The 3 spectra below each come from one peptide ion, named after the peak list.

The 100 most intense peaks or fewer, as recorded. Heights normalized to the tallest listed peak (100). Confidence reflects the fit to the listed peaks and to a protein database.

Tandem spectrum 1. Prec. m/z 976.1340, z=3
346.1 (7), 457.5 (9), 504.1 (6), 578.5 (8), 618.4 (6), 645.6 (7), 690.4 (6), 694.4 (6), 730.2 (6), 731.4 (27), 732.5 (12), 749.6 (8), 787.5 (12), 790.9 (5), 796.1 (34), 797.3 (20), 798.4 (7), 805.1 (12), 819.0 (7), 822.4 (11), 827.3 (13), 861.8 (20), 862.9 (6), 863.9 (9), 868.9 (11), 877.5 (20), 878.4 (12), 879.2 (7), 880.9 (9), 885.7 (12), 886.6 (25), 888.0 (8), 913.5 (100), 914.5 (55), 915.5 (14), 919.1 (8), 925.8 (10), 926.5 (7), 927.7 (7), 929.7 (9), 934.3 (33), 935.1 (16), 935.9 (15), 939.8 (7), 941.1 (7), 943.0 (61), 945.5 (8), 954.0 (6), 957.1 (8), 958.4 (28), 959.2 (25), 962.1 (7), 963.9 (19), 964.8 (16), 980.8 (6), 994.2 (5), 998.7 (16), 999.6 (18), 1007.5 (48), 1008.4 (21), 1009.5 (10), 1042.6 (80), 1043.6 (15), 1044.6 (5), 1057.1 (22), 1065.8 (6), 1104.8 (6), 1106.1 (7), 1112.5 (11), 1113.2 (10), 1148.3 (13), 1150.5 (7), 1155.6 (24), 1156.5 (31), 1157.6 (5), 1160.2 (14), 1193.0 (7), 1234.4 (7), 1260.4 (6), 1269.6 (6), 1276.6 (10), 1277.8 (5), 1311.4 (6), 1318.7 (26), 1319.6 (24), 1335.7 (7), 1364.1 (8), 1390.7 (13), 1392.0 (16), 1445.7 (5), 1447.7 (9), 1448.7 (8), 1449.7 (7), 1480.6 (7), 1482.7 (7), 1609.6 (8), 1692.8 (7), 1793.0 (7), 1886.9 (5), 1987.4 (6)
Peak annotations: 457.5 (y8 2+), 504.1 (y4), 578.5 (y10 2+), 731.4 (b13-H2O 2+), 796.1 (b14-H2O 2+), 805.1 (b14 2+), 877.5 (b15-H2O 2+), 886.6 (b15 2+), 913.5 (y8), 914.5 (y8 isotope), 934.3 (b16-H2O 2+), 943.0 (b16 2+), 1007.5 (b17 2+), 1042.6 (y9), 1043.6 (y9 isotope), 1112.5 (b19 2+), 1148.3 (b20 2+), 1155.6 (y10), 1276.6 (b22 2+), 1318.7 (y11), 1319.6 (y11 isotope), 1364.1 (y23 2+), 1390.7 (b24 2+ or y24-H2O 2+), 1447.7 (y12), 1448.7 (y12 isotope)
Likeliest peptide: KAPTETQESYENTEYIEPLAQEDLK
Posterior probability: 99%
Precursor error: +1.2 ppm; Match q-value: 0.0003; Source protein: Uncharacterized protein (KP509_34G055000, A0A8T2QK62); Position in protein: 820-844; Organism: Ceratopteris richardii

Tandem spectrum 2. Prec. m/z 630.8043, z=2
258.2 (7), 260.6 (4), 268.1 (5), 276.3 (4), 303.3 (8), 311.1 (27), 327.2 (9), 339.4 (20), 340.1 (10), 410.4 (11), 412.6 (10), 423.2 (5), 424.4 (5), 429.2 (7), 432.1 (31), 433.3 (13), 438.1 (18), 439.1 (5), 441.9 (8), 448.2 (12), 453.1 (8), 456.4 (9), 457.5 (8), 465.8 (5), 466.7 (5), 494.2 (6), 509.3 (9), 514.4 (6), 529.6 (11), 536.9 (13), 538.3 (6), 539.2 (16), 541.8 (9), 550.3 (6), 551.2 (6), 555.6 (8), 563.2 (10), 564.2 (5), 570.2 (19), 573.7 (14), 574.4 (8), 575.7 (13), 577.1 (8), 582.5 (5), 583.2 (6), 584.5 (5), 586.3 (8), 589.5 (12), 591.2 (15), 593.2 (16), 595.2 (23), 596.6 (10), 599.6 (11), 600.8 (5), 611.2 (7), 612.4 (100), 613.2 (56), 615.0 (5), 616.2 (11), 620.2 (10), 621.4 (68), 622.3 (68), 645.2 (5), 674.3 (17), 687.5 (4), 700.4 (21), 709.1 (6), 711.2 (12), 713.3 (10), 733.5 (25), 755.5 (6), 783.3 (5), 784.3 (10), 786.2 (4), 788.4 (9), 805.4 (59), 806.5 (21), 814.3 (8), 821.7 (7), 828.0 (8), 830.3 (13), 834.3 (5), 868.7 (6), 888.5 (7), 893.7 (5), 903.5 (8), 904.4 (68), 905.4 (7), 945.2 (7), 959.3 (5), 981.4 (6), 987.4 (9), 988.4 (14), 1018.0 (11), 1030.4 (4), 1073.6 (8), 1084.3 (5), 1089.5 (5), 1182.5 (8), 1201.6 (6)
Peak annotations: 258.2 (b3), 303.3 (y2), 432.1 (y3), 438.1 (b5-H2O), 439.1 (b5-H2O isotope), 616.2 (b6), 621.4 (precursor-H2O 2+), 713.3 (b7-NH3), 788.4 (y6-NH3), 805.4 (y6), 806.5 (y6 isotope), 904.4 (y7), 905.4 (y7 isotope)
Likeliest peptide: EGAVVC(cam)NVEQR
Posterior probability: 99%
Precursor error: +1.0 ppm; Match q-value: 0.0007

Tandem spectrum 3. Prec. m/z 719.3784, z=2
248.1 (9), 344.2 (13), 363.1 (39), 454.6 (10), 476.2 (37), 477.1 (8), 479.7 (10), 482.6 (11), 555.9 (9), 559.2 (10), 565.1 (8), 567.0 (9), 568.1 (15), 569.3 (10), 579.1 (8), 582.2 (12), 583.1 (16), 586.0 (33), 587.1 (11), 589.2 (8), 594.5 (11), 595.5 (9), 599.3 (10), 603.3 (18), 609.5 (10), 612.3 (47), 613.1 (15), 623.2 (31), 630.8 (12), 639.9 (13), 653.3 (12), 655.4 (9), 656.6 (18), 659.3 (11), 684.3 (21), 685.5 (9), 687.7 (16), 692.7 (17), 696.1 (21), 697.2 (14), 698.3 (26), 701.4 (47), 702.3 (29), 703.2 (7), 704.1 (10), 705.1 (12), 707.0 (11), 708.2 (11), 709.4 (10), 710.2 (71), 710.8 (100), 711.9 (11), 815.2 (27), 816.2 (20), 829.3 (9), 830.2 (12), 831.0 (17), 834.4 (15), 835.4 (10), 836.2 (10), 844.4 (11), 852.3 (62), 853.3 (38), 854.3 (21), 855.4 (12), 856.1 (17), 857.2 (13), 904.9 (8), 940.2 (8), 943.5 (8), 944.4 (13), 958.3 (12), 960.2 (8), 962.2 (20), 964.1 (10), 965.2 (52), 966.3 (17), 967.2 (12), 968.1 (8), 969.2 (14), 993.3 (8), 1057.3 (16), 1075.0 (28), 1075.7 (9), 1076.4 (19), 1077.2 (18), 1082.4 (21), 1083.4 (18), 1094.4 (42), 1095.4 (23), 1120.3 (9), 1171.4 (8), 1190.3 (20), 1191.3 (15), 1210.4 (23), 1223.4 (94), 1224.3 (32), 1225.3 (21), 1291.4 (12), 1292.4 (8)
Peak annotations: 248.1 (y2), 344.2 (b3), 363.1 (y3), 476.2 (y4), 477.1 (y4 isotope), 568.1 (b5-H2O), 586.0 (b5), 587.1 (b5 isotope), 612.3 (y10 2+), 623.2 (y5), 696.1 (b6-H2O), 710.2 (precursor-H2O 2+), 815.2 (b7), 852.3 (y7), 853.3 (y7 isotope), 944.4 (b8-H2O), 962.2 (b8), 965.2 (y8), 966.3 (y8 isotope), 1094.4 (y9), 1095.4 (y9 isotope), 1190.3 (b10), 1191.3 (b10 isotope), 1223.4 (y10), 1224.3 (y10 isotope), 1291.4 (b11), 1292.4 (b11 isotope)
Likeliest peptide: TLEELQTFLDTK
Posterior probability: 99%
Precursor error: +1.6 ppm; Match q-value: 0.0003; Source protein: Rhodanese domain-containing protein (KP509_04G103300, A0A8T2V3K7); Position in protein: 321-332; Organism: Ceratopteris richardii

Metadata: Species sampled: Ceratopteris richardii. The protein sample was treated with trypsin for digestion. Instrument: Orbitrap Fusion. MS2 resolution: low (0.5 m/z tolerance).